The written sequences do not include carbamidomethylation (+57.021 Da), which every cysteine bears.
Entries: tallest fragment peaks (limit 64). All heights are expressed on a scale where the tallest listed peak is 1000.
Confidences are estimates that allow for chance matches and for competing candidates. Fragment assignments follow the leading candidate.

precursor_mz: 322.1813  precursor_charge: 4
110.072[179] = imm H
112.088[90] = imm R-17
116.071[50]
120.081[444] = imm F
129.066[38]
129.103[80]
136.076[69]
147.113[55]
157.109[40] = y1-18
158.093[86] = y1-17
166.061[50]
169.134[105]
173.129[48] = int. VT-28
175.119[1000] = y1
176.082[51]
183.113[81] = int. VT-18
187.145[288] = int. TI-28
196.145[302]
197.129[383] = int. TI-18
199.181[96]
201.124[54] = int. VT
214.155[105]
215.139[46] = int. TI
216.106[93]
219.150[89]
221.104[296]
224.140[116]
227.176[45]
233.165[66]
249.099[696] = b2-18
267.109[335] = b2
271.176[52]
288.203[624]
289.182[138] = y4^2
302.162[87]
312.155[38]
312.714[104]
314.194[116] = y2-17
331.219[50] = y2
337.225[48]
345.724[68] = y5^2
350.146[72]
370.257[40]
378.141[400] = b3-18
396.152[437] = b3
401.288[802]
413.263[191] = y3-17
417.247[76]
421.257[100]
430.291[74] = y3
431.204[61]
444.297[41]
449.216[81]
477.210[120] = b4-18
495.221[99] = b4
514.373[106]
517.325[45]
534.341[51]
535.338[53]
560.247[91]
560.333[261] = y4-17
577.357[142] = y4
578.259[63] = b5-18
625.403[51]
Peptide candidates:
- EHEVTIFVRR | very strong
Modified residues: none
Monoisotopic mass: 1284.6939 Da
Precursor mass error: +1.7 ppm
Observed mass: 1284.696 Da
Residues the ladder does not order: E1-H2

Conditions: Sample origin: Homo sapiens. The sample: strain: HEK293T; material: cells; method: Q Exactive, data-dependent MS/MS. Digestion was done with trypsin. Peptides were fragmented with HCD.